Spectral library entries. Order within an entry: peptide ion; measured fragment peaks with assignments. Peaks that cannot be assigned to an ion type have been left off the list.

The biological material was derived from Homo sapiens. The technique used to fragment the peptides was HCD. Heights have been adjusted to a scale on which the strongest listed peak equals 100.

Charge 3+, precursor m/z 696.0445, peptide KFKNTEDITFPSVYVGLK
(120.08,36) Imm-F
(129.10,37) y(1)-H2O
(130.09,7) y(1)-NH3
(136.08,10) Imm-Y
(147.11,13) y(1)
(157.10,7) int VG
(167.08,8) int PS-H2O
(185.09,7) int PS
(201.12,20) int DI-CO
(216.10,5) int NT
(217.13,3) int FP-CO
(221.13,16) int TF-CO
(229.12,5) int DI
(235.14,3) int VY-CO
(245.08,3) int ED
(245.13,2) int FP
(249.12,2) int TF
(260.20,3) y(2)
(263.14,3) int VY
(266.15,10) int PSV-H2O
(276.17,6) b(2)
(284.16,5) int PSV
(317.22,20) y(3)
(320.16,3) int YVG
(346.12,7) int TED
(350.17,2) int SVY
(404.26,2) b(3)
(416.29,18) y(4)
(423.70,3) b(7)-NH3²⁺
(431.75,34) y(8)²⁺
(447.22,11) int PSVY
(460.16,5) int NTED
(505.29,2) y(9)²⁺
(546.29,6) int PSVYV
(579.35,18) y(5)
(601.35,3) b(5)-H2O
(603.31,3) int PSVYVG
(619.35,2) b(5)
(678.42,23) y(6)
(748.39,8) b(6)
(765.45,42) y(7)
(844.48,2) y(8)-H2O
(846.40,6) b(7)-NH3
(862.50,100) y(8)
(959.48,2) b(8)-NH3
(976.50,7) b(8)
(1009.57,20) y(9)
(1077.55,8) b(9)
(1110.61,11) y(10)
Certainty: 0.99

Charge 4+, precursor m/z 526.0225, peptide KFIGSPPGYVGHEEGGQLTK
(110.07,9) Imm-H
(120.08,47) Imm-F
(129.10,28) y(1)-H2O
(130.09,5) y(1)-NH3
(136.08,24) Imm-Y
(147.11,18) y(1)
(155.08,13) int PG
(171.11,14) int IG
(195.09,9) int GH
(215.14,8) int LT
(230.15,9) y(2)-H2O
(233.16,62) int FI-CO
(248.16,25) y(2)
(261.16,25) int FI
(318.15,21) int PGY
(318.18,3) int FIG
(361.25,5) y(3)
(405.21,8) int FIGS
(417.21,10) int PGYV
(491.24,11) y(14)³⁺
(499.75,10) y(9)²⁺
(505.31,5) a(5)
(515.30,41) b(5)-H2O
(523.59,26) y(15)³⁺
(528.26,16) y(10)²⁺
(533.31,100) b(5)
(546.33,3) y(5)
(577.79,14) y(11)²⁺
(603.34,9) y(6)
(611.29,4) int PGYVGH
(630.36,15) b(6)
(659.32,9) y(12)²⁺
(659.83,10) y(12)²⁺ M+1
(678.83,4) y(13)-H2O²⁺
(687.83,35) y(13)²⁺
(688.34,38) y(13)²⁺ M+1
(727.36,9) y(14)-H2O²⁺
(732.38,15) y(7)
(736.36,79) y(14)²⁺
(784.43,5) b(8)
(784.89,11) y(15)²⁺
(819.39,3) y(16)-H2O²⁺
(998.49,11) y(9)
(1055.51,23) y(10)
(1154.57,4) y(11)
Certainty: 0.99

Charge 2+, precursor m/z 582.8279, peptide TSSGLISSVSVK
(129.10,8) y(1)-H2O
(130.09,7) y(1)-NH3
(147.11,10) y(1)
(161.09,51) a(2)
(171.08,9) b(2)-H2O
(189.09,35) b(2)
(201.12,20) int IS
(240.14,6) int SGL-H2O
(258.14,10) int SGL
(315.13,8) b(4)-H2O
(333.21,11) y(3)
(428.22,8) b(5)-H2O
(432.28,6) y(4)
(479.78,9) y(10)-H2O²⁺
(519.31,10) y(5)
(606.35,100) y(6)
(719.43,77) y(7)
(889.54,30) y(9)
(976.58,75) y(10)
(1063.59,13) y(11)
Certainty: 0.99